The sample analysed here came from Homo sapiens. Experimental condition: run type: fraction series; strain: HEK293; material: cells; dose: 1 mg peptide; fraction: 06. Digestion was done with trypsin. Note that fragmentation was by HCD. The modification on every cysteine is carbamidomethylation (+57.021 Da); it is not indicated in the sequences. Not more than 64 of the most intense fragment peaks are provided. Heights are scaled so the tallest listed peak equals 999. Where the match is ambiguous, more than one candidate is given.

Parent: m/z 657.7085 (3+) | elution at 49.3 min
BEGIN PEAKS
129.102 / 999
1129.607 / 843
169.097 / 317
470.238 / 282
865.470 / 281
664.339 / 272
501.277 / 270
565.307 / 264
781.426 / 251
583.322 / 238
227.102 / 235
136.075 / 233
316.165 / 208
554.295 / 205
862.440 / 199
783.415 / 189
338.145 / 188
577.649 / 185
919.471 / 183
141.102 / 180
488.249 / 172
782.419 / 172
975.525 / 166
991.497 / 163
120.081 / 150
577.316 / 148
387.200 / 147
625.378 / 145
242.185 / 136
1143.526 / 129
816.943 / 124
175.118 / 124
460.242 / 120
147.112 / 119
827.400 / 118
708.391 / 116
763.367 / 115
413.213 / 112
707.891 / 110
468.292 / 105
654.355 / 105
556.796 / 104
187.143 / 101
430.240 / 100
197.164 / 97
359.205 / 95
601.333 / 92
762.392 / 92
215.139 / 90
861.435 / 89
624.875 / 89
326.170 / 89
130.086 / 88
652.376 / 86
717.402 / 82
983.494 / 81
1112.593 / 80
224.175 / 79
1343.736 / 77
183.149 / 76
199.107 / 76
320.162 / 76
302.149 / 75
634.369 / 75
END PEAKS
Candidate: KLPAFATIPIHQLQHEK
Match confidence: 99%
Mods: none
Mass error: -3.3 ppm
Bonds covered: 11 of 16
Protein: E3 ubiquitin-protein ligase ZNF598 (ZNF598, Q86UK7)
Measured neutral mass: 1970.104 Da
Stretches of unproven order: K1-L2, T7-I8, P9-I10, L13-Q14, H15-E16
What each peak is: 147.11 is y1, 413.21 is y3, 654.36 is y5, 782.42 is y6, 919.47 is y7, 460.24 is y7²⁺, 1129.61 is y9, 565.31 is y9²⁺, 1343.74 is y11, 707.89 is y12²⁺, 781.43 is y13²⁺, 816.94 is y14²⁺, 865.47 is y15²⁺, 577.32 is y15³⁺, 242.19 is b2, 129.10 is y1-H2O, 130.09 is y1-NH3, 556.80 is y9-NH3²⁺, 224.18 is b2-H2O, 302.15 is int. FAT-H2O, 316.17 is int. PAF, 320.16 is int. FAT, 387.20 is int. PAFA, 488.25 is int. PAFAT, 601.33 is int. PAFATI, 717.40 is int. PIHQLQ, 120.08 is F immonium, 577.65 is y15³⁺ iso1, 708.39 is y12²⁺ iso1